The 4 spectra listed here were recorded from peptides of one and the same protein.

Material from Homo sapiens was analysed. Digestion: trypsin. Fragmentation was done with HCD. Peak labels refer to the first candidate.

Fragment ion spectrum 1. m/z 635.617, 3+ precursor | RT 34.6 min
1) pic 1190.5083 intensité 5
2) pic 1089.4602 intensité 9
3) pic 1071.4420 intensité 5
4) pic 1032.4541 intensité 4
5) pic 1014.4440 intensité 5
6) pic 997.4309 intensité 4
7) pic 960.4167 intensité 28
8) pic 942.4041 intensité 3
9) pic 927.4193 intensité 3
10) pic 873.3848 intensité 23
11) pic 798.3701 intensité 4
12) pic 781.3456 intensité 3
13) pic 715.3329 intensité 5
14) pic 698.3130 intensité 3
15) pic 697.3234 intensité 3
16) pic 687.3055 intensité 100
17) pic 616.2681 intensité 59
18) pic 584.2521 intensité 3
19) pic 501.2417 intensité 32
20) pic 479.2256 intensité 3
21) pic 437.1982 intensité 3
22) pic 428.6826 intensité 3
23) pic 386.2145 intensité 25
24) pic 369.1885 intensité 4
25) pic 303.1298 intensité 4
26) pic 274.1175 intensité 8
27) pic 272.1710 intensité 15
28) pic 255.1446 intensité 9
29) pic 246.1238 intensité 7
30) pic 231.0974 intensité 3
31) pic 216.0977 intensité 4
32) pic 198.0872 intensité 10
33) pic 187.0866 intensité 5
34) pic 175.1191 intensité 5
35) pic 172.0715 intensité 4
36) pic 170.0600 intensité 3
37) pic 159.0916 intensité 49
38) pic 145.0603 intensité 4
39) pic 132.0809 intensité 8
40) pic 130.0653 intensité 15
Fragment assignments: 687.3055 (y6); 616.2681 (y5); 159.0916 (W immonium); 501.2417 (y4); 960.4167 (y8); 386.2145 (y3); 873.3848 (y7); 272.1710 (y2); 198.0872 (b3-H2O); 1089.4602 (y9); 255.1446 (y2-NH3); 274.1175 (int. SW); 246.1238 (int. SW-CO); 175.1191 (y1); 1014.4440 (b11-H2O); 1071.4420 (y9-H2O); 715.3329 (b8); 1190.5083 (y10); 216.0977 (b3); 369.1885 (y3-NH3); 172.0715 (int. GN); 145.0603 (b2); 798.3701 (b9-H2O); 1032.4541 (b11); 303.1298 (b4); 231.0974 (int. TE); 942.4041 (y8-H2O); 698.3130 (b8-NH3); 437.1982 (y7 2+); 428.6826 (y7-NH3 2+); 927.4193 (b10-H2O); 697.3234 (b8-H2O)
Best candidate: GSASQGNLTESWADDNPR (high, 99%)

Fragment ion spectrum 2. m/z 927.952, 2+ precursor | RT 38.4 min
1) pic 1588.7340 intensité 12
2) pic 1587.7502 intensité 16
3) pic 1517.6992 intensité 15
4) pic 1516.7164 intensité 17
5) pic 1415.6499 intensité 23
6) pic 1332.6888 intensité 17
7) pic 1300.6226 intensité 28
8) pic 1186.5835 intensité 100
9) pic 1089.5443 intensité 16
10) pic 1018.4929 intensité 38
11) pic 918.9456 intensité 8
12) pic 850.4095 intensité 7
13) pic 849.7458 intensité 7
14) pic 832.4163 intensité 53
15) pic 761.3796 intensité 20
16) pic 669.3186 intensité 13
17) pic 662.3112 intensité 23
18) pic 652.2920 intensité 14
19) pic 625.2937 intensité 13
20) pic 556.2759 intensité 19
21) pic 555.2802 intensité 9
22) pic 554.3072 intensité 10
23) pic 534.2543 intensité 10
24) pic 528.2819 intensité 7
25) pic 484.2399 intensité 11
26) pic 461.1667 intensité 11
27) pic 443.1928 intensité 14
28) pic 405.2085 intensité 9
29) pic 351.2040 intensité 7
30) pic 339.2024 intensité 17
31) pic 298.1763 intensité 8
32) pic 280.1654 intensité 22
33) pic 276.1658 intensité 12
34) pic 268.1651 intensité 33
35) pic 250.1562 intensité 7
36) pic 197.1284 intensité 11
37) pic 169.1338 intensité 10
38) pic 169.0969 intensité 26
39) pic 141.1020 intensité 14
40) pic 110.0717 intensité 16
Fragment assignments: 1186.5835 (y10); 832.4163 (y7); 1018.4929 (y8); 268.1651 (b3); 1300.6226 (y11); 169.0969 (b2); 662.3112 (y5); 1415.6499 (y12); 761.3796 (y6); 339.2024 (b4); 1516.7164 (y13); 1089.5443 (y9); 1587.7502 (y14); 141.1020 (a2); 652.2920 (b7-NH3); 669.3186 (b7); 276.1658 (y2); 484.2399 (int. PVATN(deam)); 197.1284 (int. PV); 169.1338 (int. PV-CO); 534.2543 (y4); 555.2802 (b6); 405.2085 (y3); 918.9456 (precursor-H2O 2+); 250.1562 (b3-H2O)
Best candidate: APVATN(deam)NPAWAVQEETR (high, 98%)

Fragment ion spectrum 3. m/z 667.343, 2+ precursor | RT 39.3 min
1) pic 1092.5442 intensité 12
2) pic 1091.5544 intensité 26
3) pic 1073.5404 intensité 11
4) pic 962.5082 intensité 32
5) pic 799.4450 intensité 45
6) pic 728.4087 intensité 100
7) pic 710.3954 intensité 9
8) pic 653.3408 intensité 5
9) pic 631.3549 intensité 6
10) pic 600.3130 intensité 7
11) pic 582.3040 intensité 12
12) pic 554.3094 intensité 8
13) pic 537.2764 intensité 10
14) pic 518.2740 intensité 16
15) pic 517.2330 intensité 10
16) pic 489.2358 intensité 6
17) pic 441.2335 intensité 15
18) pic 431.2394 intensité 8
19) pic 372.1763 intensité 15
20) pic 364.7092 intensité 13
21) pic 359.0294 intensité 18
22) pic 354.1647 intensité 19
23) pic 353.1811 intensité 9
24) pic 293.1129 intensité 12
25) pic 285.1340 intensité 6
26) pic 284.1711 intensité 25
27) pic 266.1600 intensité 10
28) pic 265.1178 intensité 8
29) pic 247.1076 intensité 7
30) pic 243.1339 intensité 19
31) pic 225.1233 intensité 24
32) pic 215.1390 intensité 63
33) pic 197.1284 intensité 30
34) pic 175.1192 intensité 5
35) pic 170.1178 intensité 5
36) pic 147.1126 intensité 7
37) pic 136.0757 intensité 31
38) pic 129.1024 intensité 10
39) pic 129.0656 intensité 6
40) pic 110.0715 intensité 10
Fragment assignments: 728.4087 (y6); 215.1390 (a2); 799.4450 (y7); 962.5082 (y8); 136.0757 (Y immonium); 1091.5544 (y9); 284.1711 (y2); 225.1233 (b2-H2O); 354.1647 (b3-H2O); 243.1339 (b2); 518.2740 (y4); 372.1763 (b3); 364.7092 (y6 2+); 582.3040 (int. PLSFH); 293.1129 (int. Q(deam)Y); 1073.5404 (y9-H2O); 517.2330 (b4-H2O); 537.2764 (y9-H2O 2+); 129.1024 (y1-H2O); 110.0715 (H immonium); 266.1600 (y2-H2O); 710.3954 (y6-H2O); 431.2394 (y3); 265.1178 (int. Q(deam)Y-CO); 147.1126 (y1); 285.1340 (int. FH); 631.3549 (y5)
Best candidate: EIQ(deam)YAPLSFHK (high, 99%)

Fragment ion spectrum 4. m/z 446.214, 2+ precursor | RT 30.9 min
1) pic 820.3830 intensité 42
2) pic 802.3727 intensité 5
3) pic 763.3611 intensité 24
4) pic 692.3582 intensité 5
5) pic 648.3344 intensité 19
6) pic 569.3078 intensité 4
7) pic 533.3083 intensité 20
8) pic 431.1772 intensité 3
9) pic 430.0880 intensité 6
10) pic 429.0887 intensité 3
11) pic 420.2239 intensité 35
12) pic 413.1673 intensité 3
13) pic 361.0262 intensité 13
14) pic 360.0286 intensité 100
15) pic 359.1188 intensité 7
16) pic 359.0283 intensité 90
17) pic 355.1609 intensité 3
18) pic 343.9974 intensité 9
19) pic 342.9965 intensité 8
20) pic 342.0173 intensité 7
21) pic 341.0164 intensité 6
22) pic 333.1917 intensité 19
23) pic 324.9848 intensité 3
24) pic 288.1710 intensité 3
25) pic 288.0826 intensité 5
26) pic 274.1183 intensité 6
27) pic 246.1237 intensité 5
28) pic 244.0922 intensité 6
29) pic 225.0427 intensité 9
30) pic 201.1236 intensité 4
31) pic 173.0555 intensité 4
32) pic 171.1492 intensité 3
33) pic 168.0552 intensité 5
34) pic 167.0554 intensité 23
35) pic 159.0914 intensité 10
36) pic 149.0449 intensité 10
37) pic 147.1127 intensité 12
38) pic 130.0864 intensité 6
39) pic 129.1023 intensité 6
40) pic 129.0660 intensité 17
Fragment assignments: 820.3830 (y7); 420.2239 (y3); 763.3611 (y6); 533.3083 (y4); 333.1917 (y2); 648.3344 (y5); 129.0660 (b2); 147.1127 (y1); 159.0914 (W immonium); 359.1188 (b4); 244.0922 (b3); 129.1023 (y1-H2O); 130.0864 (y1-NH3); 288.0826 (int. GN(deam)D); 802.3727 (y7-H2O); 431.1772 (int. N(deam)DIS)
Best candidate: AGN(deam)DISWK (high, 99%)

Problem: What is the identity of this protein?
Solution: Sialic acid-binding Ig-like lectin 7 (SIGLEC7, Q9Y286).

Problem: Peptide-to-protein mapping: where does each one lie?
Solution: AGNDISWK (68-75), APVATNNPAWAVQEETR (76-92), GSASQGNLTESWADDNPR (403-420), EIQYAPLSFHK (434-444).

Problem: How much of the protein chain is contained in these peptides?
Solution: A total of 54 of 467 residues (12%).